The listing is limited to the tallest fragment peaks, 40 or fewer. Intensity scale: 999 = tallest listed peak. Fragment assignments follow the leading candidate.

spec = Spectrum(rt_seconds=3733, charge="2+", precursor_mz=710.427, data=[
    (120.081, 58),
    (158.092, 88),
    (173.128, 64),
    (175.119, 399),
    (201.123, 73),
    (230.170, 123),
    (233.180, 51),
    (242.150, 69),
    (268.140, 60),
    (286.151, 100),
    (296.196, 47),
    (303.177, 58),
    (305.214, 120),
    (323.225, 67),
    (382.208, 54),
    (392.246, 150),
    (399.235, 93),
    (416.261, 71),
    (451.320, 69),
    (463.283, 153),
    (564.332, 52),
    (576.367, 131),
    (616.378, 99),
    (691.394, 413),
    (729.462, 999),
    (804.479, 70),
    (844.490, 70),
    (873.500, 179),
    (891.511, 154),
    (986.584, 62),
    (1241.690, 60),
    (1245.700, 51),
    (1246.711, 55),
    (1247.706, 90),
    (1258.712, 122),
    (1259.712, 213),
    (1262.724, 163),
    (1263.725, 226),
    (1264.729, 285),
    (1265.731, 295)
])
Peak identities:
- y1-NH3, 158.092
- int. IS-CO, 173.128
- y1, 175.119
- int. IS, 201.123
- int. LQ, 242.150
- y2-NH3, 286.151
- y2, 303.177
- tag ion, 305.214
- b1, 392.246
- y3-NH3, 399.235
- y3, 416.261
- b2, 463.283
- b3, 576.367
- y5, 616.378
- b4, 691.394
- y6, 729.462
- b5, 804.479
- y7, 844.490
- b6-H2O, 873.500
- b6, 891.511
- b7-H2O, 986.584
Top candidate: [TMTpro]-SAIDISILQR (prob. 0.99)
Mods: a TMTpro tag on the N-terminus
Elemental formula: C56[13C]7H111N15[15N]2O19
Calculated monoisotopic mass: 1418.8418 Da
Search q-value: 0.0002
From protein: Engulfment and cell motility 1 (Elmo1, G8CYZ7)
Taxon: Rattus norvegicus

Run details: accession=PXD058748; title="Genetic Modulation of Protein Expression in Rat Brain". Sample source (organism): Rattus norvegicus. Experimental condition: material: whole brain. Digestion: trypsin. The instrument was Orbitrap Fusion, and the fragmentation method was HCD.